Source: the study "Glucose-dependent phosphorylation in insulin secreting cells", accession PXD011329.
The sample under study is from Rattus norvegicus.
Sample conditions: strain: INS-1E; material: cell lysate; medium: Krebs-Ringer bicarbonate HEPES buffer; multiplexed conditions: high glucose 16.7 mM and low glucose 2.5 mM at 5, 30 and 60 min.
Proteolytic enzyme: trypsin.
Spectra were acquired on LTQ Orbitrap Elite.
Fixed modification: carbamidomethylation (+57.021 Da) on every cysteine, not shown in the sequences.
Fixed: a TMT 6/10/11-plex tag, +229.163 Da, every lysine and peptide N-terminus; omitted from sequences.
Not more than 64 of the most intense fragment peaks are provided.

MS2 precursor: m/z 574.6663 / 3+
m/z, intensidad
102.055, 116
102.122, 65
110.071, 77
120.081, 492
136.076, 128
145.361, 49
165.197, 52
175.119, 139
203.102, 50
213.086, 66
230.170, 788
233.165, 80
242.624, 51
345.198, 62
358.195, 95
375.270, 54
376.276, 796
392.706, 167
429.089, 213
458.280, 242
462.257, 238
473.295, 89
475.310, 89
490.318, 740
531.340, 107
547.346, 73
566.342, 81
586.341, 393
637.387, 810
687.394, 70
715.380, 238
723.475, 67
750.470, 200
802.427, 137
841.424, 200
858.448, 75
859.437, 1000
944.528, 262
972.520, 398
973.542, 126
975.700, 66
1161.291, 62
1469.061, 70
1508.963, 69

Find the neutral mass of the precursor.
Subtract 1.00728 from the m/z and multiply the result by 3: 1720.977 Da.

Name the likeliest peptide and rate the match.
  DLQESGLIFNK - 0.99

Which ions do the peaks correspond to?
imm(E) = 102.055, imm(F) = 120.081, intact tag = 230.170, b1 = 345.198, y1 = 376.276, b2 = 458.280, y2-NH3 = 473.295, y2 = 490.318, b3 = 586.341, y3 = 637.387, b4 = 715.380, y4 = 750.470, b6-H2O = 841.424, b6 = 859.437, a7 = 944.528, b7 = 972.520

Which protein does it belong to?
Surfeit 6 (Surf6, Q5BJZ4), residues 185 to 195; number of other genes with the same peptide: 1.